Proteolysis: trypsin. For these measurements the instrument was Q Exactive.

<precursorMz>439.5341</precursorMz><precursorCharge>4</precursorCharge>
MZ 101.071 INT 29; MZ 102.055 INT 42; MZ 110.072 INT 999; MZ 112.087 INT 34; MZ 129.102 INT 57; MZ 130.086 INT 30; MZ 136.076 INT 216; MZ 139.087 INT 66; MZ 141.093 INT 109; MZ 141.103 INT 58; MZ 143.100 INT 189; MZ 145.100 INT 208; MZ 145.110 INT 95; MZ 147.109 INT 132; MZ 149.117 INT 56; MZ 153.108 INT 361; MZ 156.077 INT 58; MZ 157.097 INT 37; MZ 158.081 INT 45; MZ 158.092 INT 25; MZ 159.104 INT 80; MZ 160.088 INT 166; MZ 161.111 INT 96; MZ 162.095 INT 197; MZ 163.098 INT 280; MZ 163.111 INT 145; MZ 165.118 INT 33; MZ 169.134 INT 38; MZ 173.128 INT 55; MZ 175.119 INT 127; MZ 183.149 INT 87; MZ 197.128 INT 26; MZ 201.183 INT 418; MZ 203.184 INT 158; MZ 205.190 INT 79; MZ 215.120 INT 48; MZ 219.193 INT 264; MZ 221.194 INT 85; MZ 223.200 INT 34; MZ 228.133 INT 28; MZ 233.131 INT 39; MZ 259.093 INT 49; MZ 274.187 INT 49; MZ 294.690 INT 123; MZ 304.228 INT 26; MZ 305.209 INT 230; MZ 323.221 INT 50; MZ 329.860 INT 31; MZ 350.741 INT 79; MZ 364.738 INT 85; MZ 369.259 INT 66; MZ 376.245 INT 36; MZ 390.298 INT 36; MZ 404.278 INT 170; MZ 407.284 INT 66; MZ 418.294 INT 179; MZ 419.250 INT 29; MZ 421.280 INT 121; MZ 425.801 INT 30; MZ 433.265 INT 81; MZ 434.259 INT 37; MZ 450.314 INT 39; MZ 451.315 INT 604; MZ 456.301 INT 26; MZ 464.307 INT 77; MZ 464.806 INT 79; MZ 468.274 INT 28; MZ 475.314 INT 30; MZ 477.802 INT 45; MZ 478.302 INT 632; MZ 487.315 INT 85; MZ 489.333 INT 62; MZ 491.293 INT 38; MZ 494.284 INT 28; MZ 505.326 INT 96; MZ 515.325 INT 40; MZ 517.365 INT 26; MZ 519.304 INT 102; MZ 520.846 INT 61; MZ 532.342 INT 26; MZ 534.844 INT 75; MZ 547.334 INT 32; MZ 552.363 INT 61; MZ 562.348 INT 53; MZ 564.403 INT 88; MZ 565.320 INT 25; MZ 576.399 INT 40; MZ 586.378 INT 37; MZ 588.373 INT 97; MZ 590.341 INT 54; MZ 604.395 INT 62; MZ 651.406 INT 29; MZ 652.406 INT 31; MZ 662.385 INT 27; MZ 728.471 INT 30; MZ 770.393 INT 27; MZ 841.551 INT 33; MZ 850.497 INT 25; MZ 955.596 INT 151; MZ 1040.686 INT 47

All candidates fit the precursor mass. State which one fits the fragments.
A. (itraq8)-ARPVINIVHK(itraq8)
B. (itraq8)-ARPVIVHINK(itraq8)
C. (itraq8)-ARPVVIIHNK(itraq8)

Selected: A, (itraq8)-ARPVINIVHK(itraq8).

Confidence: near certain, 99%
Peak assignments: 451.32 is y1; 588.37 is y2; 294.69 is y2^2; 376.25 is b1; 532.34 is b2; 728.47 is b4; 364.74 is b4^2; 841.55 is b5; 421.28 is b5^2; 955.60 is b6; 478.30 is b6^2; 534.84 is b7^2; 515.33 is b2-17; 110.07 is Imm-H; 112.09 is Imm-R-17; 305.21 is intact tag